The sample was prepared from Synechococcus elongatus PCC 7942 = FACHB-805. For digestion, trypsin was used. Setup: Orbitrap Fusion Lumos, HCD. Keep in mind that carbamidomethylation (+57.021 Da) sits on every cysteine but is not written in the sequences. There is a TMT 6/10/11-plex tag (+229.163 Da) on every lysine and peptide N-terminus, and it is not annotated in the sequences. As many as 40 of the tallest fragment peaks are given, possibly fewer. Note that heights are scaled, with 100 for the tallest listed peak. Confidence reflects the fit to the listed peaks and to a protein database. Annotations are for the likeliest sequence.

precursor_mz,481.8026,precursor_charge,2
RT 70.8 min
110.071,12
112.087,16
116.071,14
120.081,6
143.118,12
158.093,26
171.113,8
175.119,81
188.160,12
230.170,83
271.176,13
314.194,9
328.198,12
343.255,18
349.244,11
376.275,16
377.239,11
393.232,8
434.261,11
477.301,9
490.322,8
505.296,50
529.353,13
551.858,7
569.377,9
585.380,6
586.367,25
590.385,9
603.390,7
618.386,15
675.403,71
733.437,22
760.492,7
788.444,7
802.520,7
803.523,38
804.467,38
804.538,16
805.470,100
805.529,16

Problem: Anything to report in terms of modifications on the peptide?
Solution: No modifications to list.

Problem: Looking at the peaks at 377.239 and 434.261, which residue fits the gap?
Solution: Measured gap 57.022 versus residue mass 57.021: a match to glycine (G).

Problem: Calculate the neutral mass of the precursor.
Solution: 961.591 Da, from (m/z − 1.00728) × 2.

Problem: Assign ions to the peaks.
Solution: {"R-NH3 immonium": 112.087, "F immonium": 120.081, "int(IG-CO)": 143.118, "y(1)-NH3": 158.093, "int(IG)": 171.113, "y(1)": 175.119, "tag ion": 230.170, "y(2)-NH3": 271.176, "y(3)-NH3": 328.198, "a(1)": 349.244, "b(1)": 377.239, "b(2)": 434.261, "a(3)": 477.301, "b(3)": 505.296, "y(6)": 586.367, "a(4)": 590.385, "b(4)": 618.386, "b(5)": 675.403}

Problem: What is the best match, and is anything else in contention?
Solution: FGAIGIR
Confidence: 0.99

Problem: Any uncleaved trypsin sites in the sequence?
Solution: Missed sites: 0.

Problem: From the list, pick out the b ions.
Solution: b1, b2, b3, b4 and b5.

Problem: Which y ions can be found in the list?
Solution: y1 and y6.